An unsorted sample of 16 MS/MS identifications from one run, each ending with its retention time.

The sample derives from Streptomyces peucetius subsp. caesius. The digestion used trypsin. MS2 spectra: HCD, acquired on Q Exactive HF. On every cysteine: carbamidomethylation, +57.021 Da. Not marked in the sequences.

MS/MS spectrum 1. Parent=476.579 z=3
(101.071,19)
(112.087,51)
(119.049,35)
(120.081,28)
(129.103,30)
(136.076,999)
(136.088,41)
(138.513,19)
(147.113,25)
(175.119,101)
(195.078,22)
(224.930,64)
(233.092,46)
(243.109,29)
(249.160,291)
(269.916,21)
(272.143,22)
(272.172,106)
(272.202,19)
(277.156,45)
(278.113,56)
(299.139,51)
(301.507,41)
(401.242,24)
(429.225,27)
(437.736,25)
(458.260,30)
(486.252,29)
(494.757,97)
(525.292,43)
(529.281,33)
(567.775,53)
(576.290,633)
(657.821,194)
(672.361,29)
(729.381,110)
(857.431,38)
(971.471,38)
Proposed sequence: LYYNQGFNRPR
Est. probability: 99%
Interpreted peaks: 101.071: Q immonium, 112.087: R-NH3 immonium, 120.081: F immonium, 136.076: Y immonium, 175.119: y(1), 243.109: internal NQ, 249.160: a(2), 272.172: y(2), 277.156: b(2), 278.113: internal YN, 429.225: y(7)-NH3(2+), 437.736: y(7)(2+), 494.757: y(8)(2+), 525.292: y(4)-NH3, 567.775: y(9)-NH3(2+), 576.290: y(9)(2+), 657.821: y(10)(2+), 672.361: y(5)-NH3, 729.381: y(6)-NH3, 857.431: y(7)-NH3
Retention time: 30.1 min

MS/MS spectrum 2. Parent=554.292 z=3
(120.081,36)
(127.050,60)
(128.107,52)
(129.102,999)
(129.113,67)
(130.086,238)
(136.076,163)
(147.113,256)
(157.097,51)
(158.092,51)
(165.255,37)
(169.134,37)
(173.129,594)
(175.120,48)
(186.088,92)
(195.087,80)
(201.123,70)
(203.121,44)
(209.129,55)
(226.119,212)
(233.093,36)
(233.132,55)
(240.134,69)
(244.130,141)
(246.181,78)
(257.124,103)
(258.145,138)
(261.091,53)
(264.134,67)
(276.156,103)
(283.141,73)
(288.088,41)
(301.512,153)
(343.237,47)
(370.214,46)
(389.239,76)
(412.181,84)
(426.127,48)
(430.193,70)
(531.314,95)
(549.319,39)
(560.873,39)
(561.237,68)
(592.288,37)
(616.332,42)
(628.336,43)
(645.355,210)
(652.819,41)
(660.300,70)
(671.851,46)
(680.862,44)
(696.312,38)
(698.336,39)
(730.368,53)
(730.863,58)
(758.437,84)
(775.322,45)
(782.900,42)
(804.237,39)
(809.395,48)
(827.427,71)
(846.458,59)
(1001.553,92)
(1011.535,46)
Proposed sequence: GDKEMVDKINAALEK
Est. probability: 99%
Interpreted peaks: 129.102: y(1)-H2O, 130.086: y(1)-NH3, 147.113: y(1), 257.124: internal NAA, 258.145: y(2)-H2O, 276.156: y(2), 283.141: b(3)-H2O, 389.239: y(3), 412.181: b(4)-H2O, 430.193: b(4), 531.314: y(5), 561.237: b(5), 592.288: b(11)-H2O(2+), 616.332: y(11)(2+), 628.336: y(6)-NH3, 645.355: y(6), 660.300: b(6), 671.851: y(12)-H2O(2+), 680.862: y(12)(2+), 758.437: y(7), 775.322: b(7), 1001.553: y(9)
Retention time: 37.4 min

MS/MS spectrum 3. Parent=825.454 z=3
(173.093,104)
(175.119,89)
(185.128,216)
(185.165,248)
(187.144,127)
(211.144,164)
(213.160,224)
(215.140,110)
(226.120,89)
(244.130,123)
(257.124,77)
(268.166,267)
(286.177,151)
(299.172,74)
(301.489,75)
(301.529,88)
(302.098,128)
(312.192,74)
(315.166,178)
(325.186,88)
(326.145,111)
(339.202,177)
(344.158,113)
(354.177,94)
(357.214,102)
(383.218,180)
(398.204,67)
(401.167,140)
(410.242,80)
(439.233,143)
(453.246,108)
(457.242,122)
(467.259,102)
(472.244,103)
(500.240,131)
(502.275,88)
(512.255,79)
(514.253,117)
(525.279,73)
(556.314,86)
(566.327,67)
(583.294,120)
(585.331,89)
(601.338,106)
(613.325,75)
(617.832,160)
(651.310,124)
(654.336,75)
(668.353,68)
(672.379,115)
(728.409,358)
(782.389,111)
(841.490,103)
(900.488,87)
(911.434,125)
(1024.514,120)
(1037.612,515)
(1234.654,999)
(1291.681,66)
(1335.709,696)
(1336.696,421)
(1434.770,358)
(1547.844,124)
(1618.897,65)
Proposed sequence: ALTAAGVSGGAALVTPLLEQAAEHAR
Est. probability: 99%
Interpreted peaks: 173.093: internal TA, 175.119: y(1), 185.128: b(2), 187.144: internal LT-CO, 211.144: internal PL, 215.140: internal LT, 226.120: internal TAA-H2O, 244.130: internal TAA, 257.124: internal GGAA, 268.166: b(3)-H2O, 286.177: b(3), 299.172: internal AAGV, 312.192: internal TPL, 315.166: internal AGVS, 339.202: b(4)-H2O, 357.214: b(4), 383.218: y(3), 410.242: b(5)-H2O, 467.259: b(6)-H2O, 512.255: y(4), 566.327: b(7)-H2O, 583.294: y(5), 617.832: y(11)(2+), 654.336: y(6), 668.353: y(12)(2+), 782.389: y(7), 911.434: y(8), 1024.514: y(9), 1234.654: y(11), 1335.709: y(12), 1434.770: y(13), 1547.844: y(14), 1618.897: y(15)
Likely interfering peptide: IVADDVPVLPLWQGK, charge 2, m/z 825.47; its peaks: 213.160: b(2), 514.253: b(5), 728.409: y(6), 841.490: y(7), 1037.612: y(9)
Retention time: 64.2 min

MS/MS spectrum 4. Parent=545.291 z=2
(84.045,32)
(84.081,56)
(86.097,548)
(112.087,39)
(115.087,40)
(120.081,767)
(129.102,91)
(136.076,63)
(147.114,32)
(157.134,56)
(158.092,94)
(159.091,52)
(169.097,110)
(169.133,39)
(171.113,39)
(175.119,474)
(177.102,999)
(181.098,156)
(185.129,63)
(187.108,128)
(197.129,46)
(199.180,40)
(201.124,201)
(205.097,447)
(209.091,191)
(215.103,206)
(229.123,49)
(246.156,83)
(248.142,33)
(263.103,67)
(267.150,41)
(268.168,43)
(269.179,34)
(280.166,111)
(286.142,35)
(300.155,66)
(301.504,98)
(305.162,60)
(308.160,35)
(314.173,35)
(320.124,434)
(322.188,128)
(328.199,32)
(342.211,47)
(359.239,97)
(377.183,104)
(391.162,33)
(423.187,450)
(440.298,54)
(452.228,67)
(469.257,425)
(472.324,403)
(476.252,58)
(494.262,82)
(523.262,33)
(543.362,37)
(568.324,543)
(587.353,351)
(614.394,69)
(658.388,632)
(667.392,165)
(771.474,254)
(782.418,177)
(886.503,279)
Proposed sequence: (pyro)-QPVDVVFFR
Est. probability: 99%
Interpreted peaks: 84.045: a(1), 112.087: R-NH3 immonium, 120.081: F immonium, 158.092: y(1)-NH3, 175.119: y(1), 181.098: a(2), 209.091: b(2), 280.166: a(3), 305.162: y(2)-NH3, 308.160: b(3), 314.173: internal VDV, 322.188: y(2), 423.187: b(4), 452.228: y(3)-NH3, 469.257: y(3), 568.324: y(4), 667.392: y(5), 782.418: y(6)
Retention time: 65.1 min

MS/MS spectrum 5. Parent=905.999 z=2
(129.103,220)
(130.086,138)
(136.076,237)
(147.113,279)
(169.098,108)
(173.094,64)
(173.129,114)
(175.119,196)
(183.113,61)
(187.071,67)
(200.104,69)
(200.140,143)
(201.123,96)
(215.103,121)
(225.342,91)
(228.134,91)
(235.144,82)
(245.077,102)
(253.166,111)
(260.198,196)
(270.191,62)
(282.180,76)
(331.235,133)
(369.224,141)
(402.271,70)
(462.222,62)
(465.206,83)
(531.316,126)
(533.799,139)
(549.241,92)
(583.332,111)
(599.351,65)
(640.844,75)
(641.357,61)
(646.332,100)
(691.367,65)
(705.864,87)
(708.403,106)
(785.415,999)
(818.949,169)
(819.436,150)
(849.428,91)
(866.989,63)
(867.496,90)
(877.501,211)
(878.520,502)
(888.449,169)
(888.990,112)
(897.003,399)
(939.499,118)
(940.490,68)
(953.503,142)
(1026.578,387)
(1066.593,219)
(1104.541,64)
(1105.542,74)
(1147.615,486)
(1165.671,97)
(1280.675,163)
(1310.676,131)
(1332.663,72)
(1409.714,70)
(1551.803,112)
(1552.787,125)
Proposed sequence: LRTEVADPALVDEAALK
Est. probability: 99%
Interpreted peaks: 129.103: y(1)-H2O, 130.086: y(1)-NH3, 147.113: y(1), 169.098: internal PA, 187.071: internal AD, 215.103: internal VD, 245.077: internal DE, 253.166: b(2)-NH3, 260.198: y(2), 270.191: b(2), 282.180: internal PAL, 331.235: y(3), 402.271: y(4), 531.316: y(5), 533.799: b(10)(2+), 583.332: b(11)(2+), 599.351: b(5), 640.844: b(12)(2+), 646.332: y(6), 785.415: b(7), 897.003: prec-H2O(2+), 953.503: b(9), 1026.578: y(10), 1066.593: b(10), 1165.671: b(11), 1280.675: b(12), 1409.714: b(13), 1551.803: b(15)
Retention time: 43.3 min

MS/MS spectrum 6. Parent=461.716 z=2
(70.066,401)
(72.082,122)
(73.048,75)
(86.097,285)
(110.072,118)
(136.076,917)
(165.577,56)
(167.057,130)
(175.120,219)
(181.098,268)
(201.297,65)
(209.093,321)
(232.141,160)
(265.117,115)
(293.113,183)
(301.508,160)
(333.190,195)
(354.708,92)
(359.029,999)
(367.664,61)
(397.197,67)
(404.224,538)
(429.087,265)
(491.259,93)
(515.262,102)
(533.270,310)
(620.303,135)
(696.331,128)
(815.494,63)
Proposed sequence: EPYEATGR
Est. probability: 99%
Interpreted peaks: 70.066: P immonium, 136.076: Y immonium, 175.120: y(1), 209.093: b(2)-H2O, 232.141: y(2), 265.117: internal YE-CO, 293.113: internal YE, 333.190: y(3), 397.197: y(7)(2+), 404.224: y(4), 515.262: y(5)-H2O, 533.270: y(5), 696.331: y(6)
Retention time: 17.9 min

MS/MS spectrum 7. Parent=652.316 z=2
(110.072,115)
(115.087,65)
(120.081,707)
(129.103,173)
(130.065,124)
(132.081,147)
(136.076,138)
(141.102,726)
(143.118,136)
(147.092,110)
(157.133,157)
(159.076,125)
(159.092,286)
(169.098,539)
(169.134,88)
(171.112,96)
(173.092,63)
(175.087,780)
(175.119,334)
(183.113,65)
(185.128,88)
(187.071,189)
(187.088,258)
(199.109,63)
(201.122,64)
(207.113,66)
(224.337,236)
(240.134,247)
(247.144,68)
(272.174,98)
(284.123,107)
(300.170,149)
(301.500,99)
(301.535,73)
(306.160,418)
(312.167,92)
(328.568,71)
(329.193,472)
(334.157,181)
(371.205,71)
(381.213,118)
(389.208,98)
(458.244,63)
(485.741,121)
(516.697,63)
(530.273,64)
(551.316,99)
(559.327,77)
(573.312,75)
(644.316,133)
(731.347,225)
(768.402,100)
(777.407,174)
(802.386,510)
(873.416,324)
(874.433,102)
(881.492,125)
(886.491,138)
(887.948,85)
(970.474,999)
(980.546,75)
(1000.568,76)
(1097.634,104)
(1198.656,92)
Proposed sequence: FWPAASWEPGR
Est. probability: 99%
Interpreted peaks: 120.081: F immonium, 141.102: internal PA-CO, 159.076: internal AS, 159.092: W immonium, 169.098: internal PA, 175.119: y(1), 240.134: internal PAA, 284.123: internal EPG, 306.160: a(2), 312.167: y(3)-NH3, 329.193: y(3), 334.157: b(2), 485.741: y(9)(2+), 644.316: y(5), 731.347: y(6), 802.386: y(7), 873.416: y(8), 970.474: y(9)
Retention time: 52.8 min

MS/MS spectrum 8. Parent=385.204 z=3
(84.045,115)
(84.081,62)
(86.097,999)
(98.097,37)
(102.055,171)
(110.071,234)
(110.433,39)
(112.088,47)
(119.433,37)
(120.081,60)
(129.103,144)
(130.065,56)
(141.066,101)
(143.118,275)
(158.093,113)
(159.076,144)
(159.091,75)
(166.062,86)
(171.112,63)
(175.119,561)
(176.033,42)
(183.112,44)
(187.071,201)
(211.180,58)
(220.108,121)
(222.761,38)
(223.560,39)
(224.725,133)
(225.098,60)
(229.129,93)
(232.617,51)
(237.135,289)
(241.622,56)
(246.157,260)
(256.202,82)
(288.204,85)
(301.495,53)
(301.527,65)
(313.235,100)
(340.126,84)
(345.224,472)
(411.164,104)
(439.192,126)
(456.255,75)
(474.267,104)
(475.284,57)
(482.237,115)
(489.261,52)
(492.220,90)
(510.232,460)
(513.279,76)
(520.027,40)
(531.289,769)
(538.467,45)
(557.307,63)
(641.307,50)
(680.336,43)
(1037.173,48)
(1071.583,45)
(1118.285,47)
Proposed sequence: VHSDALGEVAR
Est. probability: 99%
Interpreted peaks: 84.045: E-H2O immonium, 86.097: L/I immonium, 102.055: E immonium, 110.071: H immonium, 112.088: R-NH3 immonium, 143.118: internal LG-CO, 158.093: y(1)-NH3, 159.076: internal DA-CO, 171.112: internal LG, 175.119: y(1), 187.071: internal DA, 225.098: internal HS, 229.129: y(2)-NH3, 237.135: b(2), 246.157: y(2), 340.126: internal HSD, 345.224: y(3), 411.164: internal HSDA, 439.192: b(4), 456.255: y(4)-H2O, 474.267: y(4), 482.237: a(5), 492.220: b(5)-H2O, 510.232: b(5), 513.279: y(5)-H2O, 531.289: y(5), 680.336: b(7)
Retention time: 24.6 min

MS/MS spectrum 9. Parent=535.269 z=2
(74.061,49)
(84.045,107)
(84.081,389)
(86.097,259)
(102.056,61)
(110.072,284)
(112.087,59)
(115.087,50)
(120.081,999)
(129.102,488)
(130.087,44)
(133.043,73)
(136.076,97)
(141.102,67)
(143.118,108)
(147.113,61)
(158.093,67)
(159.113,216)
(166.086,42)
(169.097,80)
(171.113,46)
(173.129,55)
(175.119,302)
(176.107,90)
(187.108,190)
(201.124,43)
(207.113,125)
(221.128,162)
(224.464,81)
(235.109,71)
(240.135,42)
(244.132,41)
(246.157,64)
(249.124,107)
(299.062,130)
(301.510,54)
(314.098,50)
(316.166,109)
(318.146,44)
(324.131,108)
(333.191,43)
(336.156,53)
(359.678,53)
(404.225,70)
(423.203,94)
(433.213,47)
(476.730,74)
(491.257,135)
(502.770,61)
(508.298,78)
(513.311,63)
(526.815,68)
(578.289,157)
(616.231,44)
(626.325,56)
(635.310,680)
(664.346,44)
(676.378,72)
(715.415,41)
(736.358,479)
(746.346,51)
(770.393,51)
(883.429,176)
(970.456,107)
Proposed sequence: VSFTGSSATGR
Est. probability: 99%
Interpreted peaks: 74.061: T immonium, 112.087: R-NH3 immonium, 120.081: F immonium, 158.093: y(1)-NH3, 159.113: a(2), 169.097: b(2)-H2O, 175.119: y(1), 187.108: b(2), 207.113: internal SF-CO, 221.128: internal FT-CO, 235.109: internal SF, 249.124: internal FT, 316.166: b(3)-H2O, 318.146: internal SFT-H2O, 333.191: y(3), 336.156: internal SFT, 359.678: y(8)-H2O(2+), 404.225: y(4), 433.213: y(9)-H2O(2+), 476.730: y(10)-H2O(2+), 491.257: y(5), 578.289: y(6), 635.310: y(7), 736.358: y(8), 883.429: y(9), 970.456: y(10)
Retention time: 24.5 min

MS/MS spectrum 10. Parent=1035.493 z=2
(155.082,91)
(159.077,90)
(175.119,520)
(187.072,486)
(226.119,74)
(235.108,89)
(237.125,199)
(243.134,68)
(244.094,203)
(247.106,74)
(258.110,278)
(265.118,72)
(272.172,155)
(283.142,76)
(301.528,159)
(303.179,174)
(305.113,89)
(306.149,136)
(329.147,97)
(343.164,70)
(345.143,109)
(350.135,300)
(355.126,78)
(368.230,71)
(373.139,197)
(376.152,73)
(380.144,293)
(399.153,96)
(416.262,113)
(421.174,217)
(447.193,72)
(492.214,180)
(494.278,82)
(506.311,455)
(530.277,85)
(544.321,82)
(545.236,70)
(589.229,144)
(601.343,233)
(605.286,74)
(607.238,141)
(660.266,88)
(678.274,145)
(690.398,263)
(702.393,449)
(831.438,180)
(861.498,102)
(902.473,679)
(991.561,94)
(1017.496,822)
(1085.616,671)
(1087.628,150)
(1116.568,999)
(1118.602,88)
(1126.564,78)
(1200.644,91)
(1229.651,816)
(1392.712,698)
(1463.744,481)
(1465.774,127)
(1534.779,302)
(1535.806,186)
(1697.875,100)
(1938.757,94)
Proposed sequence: DAGEYAAYLVDAETGQLQR
Est. probability: 99%
Interpreted peaks: 159.077: a(2), 175.119: y(1), 187.072: b(2), 235.108: internal YA, 244.094: b(3), 258.110: internal AGE, 303.179: y(2), 345.143: a(4), 350.135: internal GEY, 355.126: b(4)-H2O, 373.139: b(4), 416.262: y(3), 421.174: internal AGEY, 544.321: y(4), 589.229: b(6)-H2O, 601.343: y(5), 607.238: b(6), 660.266: b(7)-H2O, 678.274: b(7), 702.393: y(6), 831.438: y(7), 902.473: y(8), 1017.496: y(9), 1116.568: y(10), 1229.651: y(11), 1392.712: y(12), 1463.744: y(13), 1534.779: y(14), 1697.875: y(15)
Retention time: 57.6 min

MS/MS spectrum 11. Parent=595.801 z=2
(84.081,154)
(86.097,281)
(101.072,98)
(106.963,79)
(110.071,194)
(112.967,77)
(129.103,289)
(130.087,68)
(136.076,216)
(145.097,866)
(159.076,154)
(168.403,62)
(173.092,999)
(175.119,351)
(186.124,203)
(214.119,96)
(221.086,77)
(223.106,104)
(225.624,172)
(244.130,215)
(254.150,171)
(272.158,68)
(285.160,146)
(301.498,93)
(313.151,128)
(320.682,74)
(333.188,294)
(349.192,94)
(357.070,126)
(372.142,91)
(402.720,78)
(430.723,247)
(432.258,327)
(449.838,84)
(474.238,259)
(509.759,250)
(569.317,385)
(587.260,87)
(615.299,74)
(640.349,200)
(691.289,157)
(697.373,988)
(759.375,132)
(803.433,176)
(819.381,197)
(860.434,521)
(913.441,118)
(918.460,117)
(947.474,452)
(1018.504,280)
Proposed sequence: TAASYGAHVASR
Est. probability: 99%
Interpreted peaks: 110.071: H immonium, 136.076: Y immonium, 145.097: a(2), 159.076: internal AS, 173.092: b(2), 175.119: y(1), 244.130: b(3), 313.151: b(4)-H2O, 320.682: y(6)(2+), 333.188: y(3), 349.192: y(7)(2+), 430.723: y(8)(2+), 432.258: y(4), 474.238: y(9)(2+), 509.759: y(10)(2+), 569.317: y(5), 640.349: y(6), 697.373: y(7), 860.434: y(8), 947.474: y(9), 1018.504: y(10)
Retention time: 19.0 min

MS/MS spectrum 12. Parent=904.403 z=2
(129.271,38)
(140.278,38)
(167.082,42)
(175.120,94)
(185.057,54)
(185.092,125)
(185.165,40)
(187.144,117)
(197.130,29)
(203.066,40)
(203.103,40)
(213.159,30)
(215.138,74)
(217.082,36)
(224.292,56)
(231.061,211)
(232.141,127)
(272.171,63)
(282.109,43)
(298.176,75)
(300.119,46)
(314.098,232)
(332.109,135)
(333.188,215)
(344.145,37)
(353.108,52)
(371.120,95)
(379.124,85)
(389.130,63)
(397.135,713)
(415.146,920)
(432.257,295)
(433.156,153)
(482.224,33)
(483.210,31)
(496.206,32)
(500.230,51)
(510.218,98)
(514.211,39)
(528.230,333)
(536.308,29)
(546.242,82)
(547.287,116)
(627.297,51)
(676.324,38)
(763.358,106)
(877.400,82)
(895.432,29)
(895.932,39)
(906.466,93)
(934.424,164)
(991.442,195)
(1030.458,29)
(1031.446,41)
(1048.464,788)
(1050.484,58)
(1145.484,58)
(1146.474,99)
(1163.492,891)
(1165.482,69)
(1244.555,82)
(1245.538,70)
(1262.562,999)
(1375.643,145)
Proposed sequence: DDTTIVDGGGNSEDVTGR
Est. probability: 99%
Interpreted peaks: 175.120: y(1), 185.092: internal TT-H2O, 185.165: internal IV-CO, 187.144: internal TI-CO, 197.130: internal TI-H2O, 203.066: a(2), 203.103: internal TT, 213.159: internal IV, 215.138: internal TI, 217.082: internal DT, 231.061: b(2), 232.141: y(2), 314.098: b(3)-H2O, 332.109: b(3), 333.188: y(3), 344.145: internal EDV, 415.146: b(4)-H2O, 432.257: y(4), 433.156: b(4), 528.230: b(5)-H2O, 546.242: b(5), 547.287: y(5), 627.297: b(6)-H2O, 676.324: y(6), 763.358: y(7), 877.400: y(8), 934.424: y(9), 991.442: y(10), 1030.458: y(11)-H2O, 1031.446: y(11)-NH3, 1048.464: y(11), 1145.484: y(12)-H2O, 1146.474: y(12)-NH3, 1163.492: y(12), 1244.555: y(13)-H2O, 1245.538: y(13)-NH3, 1262.562: y(13), 1375.643: y(14)
Retention time: 29.4 min

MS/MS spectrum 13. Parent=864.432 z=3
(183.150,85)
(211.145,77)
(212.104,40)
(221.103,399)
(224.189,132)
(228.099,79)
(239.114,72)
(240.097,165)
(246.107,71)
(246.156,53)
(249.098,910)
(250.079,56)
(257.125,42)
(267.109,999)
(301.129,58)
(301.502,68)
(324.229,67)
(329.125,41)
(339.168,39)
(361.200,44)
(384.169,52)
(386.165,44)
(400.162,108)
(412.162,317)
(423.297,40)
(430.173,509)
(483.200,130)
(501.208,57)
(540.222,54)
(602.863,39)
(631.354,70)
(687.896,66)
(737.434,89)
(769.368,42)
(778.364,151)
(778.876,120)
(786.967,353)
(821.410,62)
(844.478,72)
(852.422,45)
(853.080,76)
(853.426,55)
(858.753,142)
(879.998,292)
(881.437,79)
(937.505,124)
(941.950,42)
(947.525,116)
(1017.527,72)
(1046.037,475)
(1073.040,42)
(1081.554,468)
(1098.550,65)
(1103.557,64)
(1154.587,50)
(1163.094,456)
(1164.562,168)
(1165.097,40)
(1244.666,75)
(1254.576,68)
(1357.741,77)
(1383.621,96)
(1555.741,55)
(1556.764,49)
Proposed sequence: EHYAGCDADVVIGTRPGLTAYVAR
Est. probability: 99%
Interpreted peaks: 239.114: a(2), 246.156: y(2), 249.098: b(2)-H2O, 267.109: b(2), 301.129: internal HY, 412.162: b(3)-H2O, 430.173: b(3), 483.200: b(4)-H2O, 501.208: b(4), 540.222: b(5)-H2O, 631.354: y(12)(2+), 687.896: y(13)(2+), 737.434: y(14)(2+), 786.967: y(15)(2+), 821.410: y(23)(3+), 844.478: y(16)(2+), 858.753: prec-NH3(3+), 879.998: y(17)(2+), 937.505: y(18)(2+), 947.525: y(9), 1017.527: y(19)(2+), 1046.037: y(20)(2+), 1073.040: y(21)-NH3(2+), 1081.554: y(21)(2+), 1163.094: y(22)(2+), 1164.562: b(22)-H2O(2+), 1244.666: y(12)-NH3
Retention time: 43.7 min

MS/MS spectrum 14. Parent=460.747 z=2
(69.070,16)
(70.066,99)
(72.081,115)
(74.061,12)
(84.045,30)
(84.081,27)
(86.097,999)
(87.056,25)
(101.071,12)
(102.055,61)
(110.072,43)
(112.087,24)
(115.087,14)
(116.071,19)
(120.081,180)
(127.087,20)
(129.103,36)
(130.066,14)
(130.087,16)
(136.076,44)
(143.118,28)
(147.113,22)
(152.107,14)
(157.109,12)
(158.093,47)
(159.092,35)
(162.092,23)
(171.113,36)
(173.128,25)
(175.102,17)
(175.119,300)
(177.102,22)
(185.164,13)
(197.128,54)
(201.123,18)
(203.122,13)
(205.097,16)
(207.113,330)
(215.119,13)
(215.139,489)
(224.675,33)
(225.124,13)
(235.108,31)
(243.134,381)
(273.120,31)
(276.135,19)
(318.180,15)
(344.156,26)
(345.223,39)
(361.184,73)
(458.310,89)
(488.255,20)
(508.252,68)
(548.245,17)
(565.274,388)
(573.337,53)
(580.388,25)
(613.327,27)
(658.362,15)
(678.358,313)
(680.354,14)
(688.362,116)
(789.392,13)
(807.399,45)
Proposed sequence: LEIGFADR
Est. probability: 99%
Interpreted peaks: 84.045: E-H2O immonium, 86.097: L/I immonium, 102.055: E immonium, 112.087: R-NH3 immonium, 120.081: F immonium, 143.118: internal IG-CO, 157.109: y(1)-H2O, 158.093: y(1)-NH3, 171.113: internal IG, 175.119: y(1), 177.102: internal GF-CO, 205.097: internal GF, 215.139: a(2), 225.124: b(2)-H2O, 243.134: b(2), 273.120: y(2)-NH3, 276.135: internal GFA, 318.180: internal IGF, 344.156: y(3)-NH3, 361.184: y(3), 508.252: y(4), 548.245: y(5)-NH3, 565.274: y(5), 678.358: y(6), 789.392: y(7)-H2O, 807.399: y(7)
Likely interfering peptide: SFDDLGIR, charge 2, m/z 461.74; its peaks: 235.108: b(2), 345.223: y(3), 458.310: y(4), 573.337: y(5), 688.362: y(6)
Retention time: 41.0 min

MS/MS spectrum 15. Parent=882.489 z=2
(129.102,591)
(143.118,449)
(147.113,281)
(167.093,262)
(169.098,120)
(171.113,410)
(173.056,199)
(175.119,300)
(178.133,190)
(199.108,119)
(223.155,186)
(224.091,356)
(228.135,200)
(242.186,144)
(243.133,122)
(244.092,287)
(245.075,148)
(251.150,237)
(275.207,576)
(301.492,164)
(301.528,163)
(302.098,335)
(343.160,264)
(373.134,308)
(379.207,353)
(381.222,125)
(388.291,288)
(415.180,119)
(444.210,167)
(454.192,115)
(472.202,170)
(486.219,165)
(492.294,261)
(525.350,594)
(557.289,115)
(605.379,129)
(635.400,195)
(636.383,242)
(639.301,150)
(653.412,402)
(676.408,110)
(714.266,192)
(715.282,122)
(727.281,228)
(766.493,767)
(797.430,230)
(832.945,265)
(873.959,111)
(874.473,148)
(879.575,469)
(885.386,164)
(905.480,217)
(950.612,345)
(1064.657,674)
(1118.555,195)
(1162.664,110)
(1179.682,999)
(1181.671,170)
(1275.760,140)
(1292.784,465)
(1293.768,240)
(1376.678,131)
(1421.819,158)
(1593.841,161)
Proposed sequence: VAGDELDNAIIQHIKK
Est. probability: 99%
Interpreted peaks: 129.102: y(1)-H2O, 143.118: a(2), 147.113: y(1), 171.113: b(2), 173.056: internal GD, 223.155: internal HI-CO, 228.135: b(3), 242.186: internal IK, 243.133: internal EL, 244.092: internal AGD, 245.075: internal DE, 251.150: internal HI, 275.207: y(2), 302.098: internal GDE, 343.160: b(4), 373.134: internal AGDE, 379.207: internal IQH, 388.291: y(3), 415.180: internal GDEL, 444.210: a(5), 454.192: b(5)-H2O, 472.202: b(5), 492.294: internal IIQH, 525.350: y(4), 636.383: y(5)-NH3, 653.412: y(5), 766.493: y(6), 797.430: y(14)(2+), 832.945: y(15)(2+), 879.575: y(7), 885.386: b(9), 950.612: y(8), 1064.657: y(9), 1162.664: y(10)-NH3, 1179.682: y(10), 1376.678: b(13), 1421.819: y(12), 1593.841: y(14)
Retention time: 42.6 min

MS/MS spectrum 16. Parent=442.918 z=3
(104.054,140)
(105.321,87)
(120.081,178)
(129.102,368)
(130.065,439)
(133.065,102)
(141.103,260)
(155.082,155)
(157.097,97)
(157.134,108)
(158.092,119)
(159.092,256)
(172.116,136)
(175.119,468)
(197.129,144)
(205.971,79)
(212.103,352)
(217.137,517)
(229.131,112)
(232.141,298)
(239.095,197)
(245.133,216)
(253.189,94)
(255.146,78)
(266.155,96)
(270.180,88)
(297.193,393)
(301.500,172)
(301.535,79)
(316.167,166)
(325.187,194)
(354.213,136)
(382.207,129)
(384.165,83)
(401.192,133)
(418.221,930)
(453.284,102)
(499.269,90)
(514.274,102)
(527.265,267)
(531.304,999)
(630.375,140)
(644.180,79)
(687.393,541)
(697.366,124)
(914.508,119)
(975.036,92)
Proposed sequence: MLAPGGIGVLWGR
Est. probability: 99%
Interpreted peaks: 104.054: M immonium, 129.102: internal GV-CO, 155.082: internal PG, 157.097: internal GV, 158.092: y(1)-NH3, 159.092: W immonium, 175.119: y(1), 212.103: internal PGG, 217.137: a(2), 232.141: y(2), 245.133: b(2), 266.155: y(4)(2+), 270.180: internal IGV, 316.167: b(3), 325.187: internal PGGI, 382.207: internal PGGIG, 401.192: y(3)-NH3, 418.221: y(3), 499.269: a(6), 514.274: y(4)-NH3, 527.265: b(6), 531.304: y(4), 630.375: y(5), 687.393: y(6), 697.366: b(8)
Retention time: 61.6 min